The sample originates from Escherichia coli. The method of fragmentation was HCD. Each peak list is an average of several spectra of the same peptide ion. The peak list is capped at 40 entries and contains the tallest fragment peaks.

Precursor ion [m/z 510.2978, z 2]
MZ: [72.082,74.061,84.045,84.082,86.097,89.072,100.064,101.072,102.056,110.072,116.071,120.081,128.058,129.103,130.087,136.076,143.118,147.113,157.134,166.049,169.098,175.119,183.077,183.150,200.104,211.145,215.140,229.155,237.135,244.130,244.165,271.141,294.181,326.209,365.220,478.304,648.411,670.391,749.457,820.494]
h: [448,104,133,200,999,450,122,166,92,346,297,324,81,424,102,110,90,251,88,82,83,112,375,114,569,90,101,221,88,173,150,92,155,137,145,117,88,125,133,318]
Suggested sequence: AQATGILAFK, 99%
Formula: C47H78N12O13 | Share of listed intensity explained: 57% | Order not fixed by the main ion series: A1-Q2, G5-I6
Fragment matches: 147.113: y1 | 294.181: y2 | 365.220: y3 | 478.304: y4 | 648.411: y6 | 749.457: y7 | 820.494: y8 | 200.104: b2 | 271.141: b3 | 129.103: y1-H2O | 130.087: y1-NH3 | 183.077: b2-NH3 | 74.061: immonium T | 84.045: immonium Q-NH3 | 84.082: immonium K-NH3 | 86.097: immonium L/I | 101.072: immonium Q | 120.081: immonium F